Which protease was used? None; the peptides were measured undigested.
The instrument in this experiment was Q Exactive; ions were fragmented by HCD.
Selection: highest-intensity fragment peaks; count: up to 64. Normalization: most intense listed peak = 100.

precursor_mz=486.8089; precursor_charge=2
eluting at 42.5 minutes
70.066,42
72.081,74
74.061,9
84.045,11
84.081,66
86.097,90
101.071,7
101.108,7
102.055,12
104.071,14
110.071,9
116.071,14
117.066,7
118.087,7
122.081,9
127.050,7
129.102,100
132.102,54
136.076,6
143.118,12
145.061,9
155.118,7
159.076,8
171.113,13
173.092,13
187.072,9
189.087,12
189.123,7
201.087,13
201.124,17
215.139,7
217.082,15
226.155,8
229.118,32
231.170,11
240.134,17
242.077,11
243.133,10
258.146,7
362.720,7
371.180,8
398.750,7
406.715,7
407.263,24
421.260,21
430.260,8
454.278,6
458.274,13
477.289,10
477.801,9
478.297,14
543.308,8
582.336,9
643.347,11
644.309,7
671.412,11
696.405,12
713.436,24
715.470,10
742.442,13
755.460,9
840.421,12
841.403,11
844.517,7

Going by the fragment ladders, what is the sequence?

Precursor record: m/z 486.8089 | charge 2+ | neutral mass 971.603 Da.

y ions in order from the C-terminus, measured from water plus a proton (19.018):
y1 132.102: +113.084 = L/I
y2 231.170: +99.068 = V
y? 715.470: +484.300 = residues not identified by this step
y? 844.517: +129.047 = E
MH+ minus the last y ion: 128.09 = K

Series: b; read from: N-terminus; start: a proton (1.007):
b2 258.146: +257.139 = a gap that may be E + K, or R + T (this step gives no order)
b? 543.308: +285.162 = a gap that may be E + R, or V + W (this step gives no order)
b? 671.412: +128.104 = K
b? 742.442: +71.030 = A
How far from the last b ion to MH+ minus water? 212.16 = a gap that may be L/I + V (this step gives no order)

Putting the steps together: KE[285.162 Da]KAVL. This is not a full sequence. Leu and Ile weigh the same, so both are written L.

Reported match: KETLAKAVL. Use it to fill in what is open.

TLA weighs 285.169, for the gap of 285.162.
Peptide mass: 971.602 Da (calculated).

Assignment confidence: probable
Explained peaks: {"Imm-V": 72.081, "Imm-T": 74.061, "Imm-E-H2O": 84.045, "Imm-K-NH3": 84.081, "Imm-L/I": 86.097, "a1": 101.108, "Imm-E": 102.055, "y1": 132.102, "y2": 231.170, "b2-H2O": 240.134, "b2": 258.146, "b7-H2O++": 362.720, "b8++": 421.260, "prec-H2O++": 477.801, "prec-NH3++": 478.297, "b5": 543.308, "b6": 671.412, "y7": 715.470, "b7": 742.442, "y8": 844.517}